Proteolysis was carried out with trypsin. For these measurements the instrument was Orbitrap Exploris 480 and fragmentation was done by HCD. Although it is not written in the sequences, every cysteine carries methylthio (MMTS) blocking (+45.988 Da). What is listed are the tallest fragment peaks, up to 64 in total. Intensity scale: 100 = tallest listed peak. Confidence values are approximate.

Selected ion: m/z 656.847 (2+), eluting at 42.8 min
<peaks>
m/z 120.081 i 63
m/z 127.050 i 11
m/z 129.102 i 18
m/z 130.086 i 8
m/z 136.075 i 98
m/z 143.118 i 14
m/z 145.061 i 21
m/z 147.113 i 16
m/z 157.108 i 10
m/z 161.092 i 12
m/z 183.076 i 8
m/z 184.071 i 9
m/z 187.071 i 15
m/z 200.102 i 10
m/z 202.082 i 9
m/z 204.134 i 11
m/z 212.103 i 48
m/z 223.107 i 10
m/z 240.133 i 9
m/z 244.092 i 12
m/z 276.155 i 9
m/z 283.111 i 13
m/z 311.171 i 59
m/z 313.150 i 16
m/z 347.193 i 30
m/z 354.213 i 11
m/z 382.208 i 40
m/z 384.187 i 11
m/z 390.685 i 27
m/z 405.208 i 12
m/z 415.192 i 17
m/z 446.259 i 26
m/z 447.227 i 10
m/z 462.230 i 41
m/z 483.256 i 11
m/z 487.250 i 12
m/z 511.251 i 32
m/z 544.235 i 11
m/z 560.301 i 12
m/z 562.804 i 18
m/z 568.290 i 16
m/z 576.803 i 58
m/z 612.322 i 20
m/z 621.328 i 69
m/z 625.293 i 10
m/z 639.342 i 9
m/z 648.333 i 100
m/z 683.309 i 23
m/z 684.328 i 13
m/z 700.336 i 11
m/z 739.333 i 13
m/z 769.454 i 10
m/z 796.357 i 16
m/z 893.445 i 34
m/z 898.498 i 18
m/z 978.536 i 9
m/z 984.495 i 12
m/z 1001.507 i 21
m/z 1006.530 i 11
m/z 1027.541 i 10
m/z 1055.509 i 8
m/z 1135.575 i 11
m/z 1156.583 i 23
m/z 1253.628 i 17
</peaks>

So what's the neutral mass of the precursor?
1311.679 Da, from (m/z − 1.00728) × 2.

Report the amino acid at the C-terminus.
A, that is, alanine.

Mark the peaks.
161.092	y2+
390.685	b6-NH3++
415.192	b3+
447.227	b7-NH3++
544.235	b4+
568.290	b9-NH3++
576.803	b9++
612.322	b10++
648.333	prec-NH3++
683.309	b5-NH3+
700.336	b5+
769.454	y7+
893.445	b7-NH3+
898.498	y8+
1006.530	b8-NH3+
1027.541	y9+
1135.575	b9-NH3+
1156.583	y10+

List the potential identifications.
REEERPLIEAA (confident)

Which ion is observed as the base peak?
The ion observed at m/z 648.333 is prec-NH3++. It represents the whole peptide after loss of ammonia.